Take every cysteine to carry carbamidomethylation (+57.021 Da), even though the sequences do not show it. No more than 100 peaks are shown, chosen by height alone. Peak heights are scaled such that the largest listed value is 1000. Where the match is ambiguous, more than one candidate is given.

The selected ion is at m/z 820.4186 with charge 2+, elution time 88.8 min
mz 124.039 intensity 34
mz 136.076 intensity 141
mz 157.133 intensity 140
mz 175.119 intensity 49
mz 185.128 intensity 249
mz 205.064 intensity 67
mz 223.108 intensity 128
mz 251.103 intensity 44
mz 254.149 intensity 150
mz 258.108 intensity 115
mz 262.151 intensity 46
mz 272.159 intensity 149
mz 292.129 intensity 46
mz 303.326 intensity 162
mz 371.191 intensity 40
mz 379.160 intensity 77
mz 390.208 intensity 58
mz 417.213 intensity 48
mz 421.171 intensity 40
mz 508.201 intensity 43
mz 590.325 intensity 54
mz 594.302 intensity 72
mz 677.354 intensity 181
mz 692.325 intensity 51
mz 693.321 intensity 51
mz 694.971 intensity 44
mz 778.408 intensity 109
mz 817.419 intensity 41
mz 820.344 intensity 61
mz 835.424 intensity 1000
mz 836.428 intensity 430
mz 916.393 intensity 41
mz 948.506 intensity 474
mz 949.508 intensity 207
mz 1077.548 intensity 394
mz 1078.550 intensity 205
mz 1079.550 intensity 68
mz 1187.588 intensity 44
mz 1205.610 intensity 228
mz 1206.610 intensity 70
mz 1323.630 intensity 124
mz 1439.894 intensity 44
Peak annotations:
  175.119 y1
  262.151 y2
  390.208 y3
  590.325 y5
  677.354 y6
  778.408 y7
  835.424 y8
  948.506 y9
  1077.548 y10
  1205.610 y11
  185.128 b2
  272.159 b3
  692.325 b6
  817.419 y8-H2O
  1187.588 y11-H2O
  594.302 y11-H2O²⁺
  254.149 b3-H2O
  417.213 b4-H2O
  157.133 a2
  223.108 int(SY-CO)
  251.103 int(SY)
  258.108 int(QE)
  292.129 int(YQ)
  371.191 int(QEI)
  379.160 int(SYQ)
  421.171 int(YQE)
  508.201 int(SYQE)
  136.076 Y immonium
  836.428 y8 M+1
  949.508 y9 M+1
  1078.550 y10 M+1
  1079.550 y10 M+2
  1206.610 y11 M+1
Leading candidate: AISYQEIGTSTVQSR [very strong]
Error: +0.8 ppm
Intensity explained: 89%
Bond coverage: 12 of 14
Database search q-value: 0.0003

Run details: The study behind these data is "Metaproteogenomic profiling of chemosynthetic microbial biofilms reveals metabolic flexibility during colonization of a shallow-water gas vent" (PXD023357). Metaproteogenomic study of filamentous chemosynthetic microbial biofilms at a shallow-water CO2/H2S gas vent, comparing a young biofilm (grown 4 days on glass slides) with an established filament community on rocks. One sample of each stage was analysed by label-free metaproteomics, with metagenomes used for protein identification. The sample: organism: microbial mat metagenome (Epsilon- and Gammaproteobacteria); material: filamentous microbial biofilm; setting: shallow-water marine gas vent, about 3 m depth; extract: total protein, Laemmli buffer and urea, in-gel trypsin digest; method: label-free nanoLC-MS/MS, C18, Q Exactive HF, data-dependent acquisition. Peptides were produced with trypsin as the protease.